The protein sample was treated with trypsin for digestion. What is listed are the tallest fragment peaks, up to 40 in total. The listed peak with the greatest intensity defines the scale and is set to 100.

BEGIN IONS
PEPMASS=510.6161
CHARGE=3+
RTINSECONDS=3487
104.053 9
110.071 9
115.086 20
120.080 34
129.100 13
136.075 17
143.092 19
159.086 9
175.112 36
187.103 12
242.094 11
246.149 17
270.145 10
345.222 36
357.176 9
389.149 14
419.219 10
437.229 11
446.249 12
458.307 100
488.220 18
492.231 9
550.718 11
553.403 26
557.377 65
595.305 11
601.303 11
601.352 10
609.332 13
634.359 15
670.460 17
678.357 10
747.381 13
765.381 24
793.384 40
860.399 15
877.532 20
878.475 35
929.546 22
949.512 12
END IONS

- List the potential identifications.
    MAADVLGSDLVLVAR, confident, 99%

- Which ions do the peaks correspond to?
  M immonium (104.053), y_3 (345.222), internal-AADV (357.176), b_4 (389.149), y_4 (458.307), b_5 (488.220), y_5 (557.377), b_6 (601.303), y_6 (670.460), b_9 (860.399), y_9 (929.546)

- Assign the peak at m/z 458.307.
  That peak, m/z 458.307, is y_4: the last 4 residues (LVAR), charge 1+.

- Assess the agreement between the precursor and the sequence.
  Error -1.2 ppm vs. calculated m/z 510.6167.

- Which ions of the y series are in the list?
  y3, y4, y5, y6 and y9.

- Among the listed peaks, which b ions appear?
  b4, b5, b6 and b9.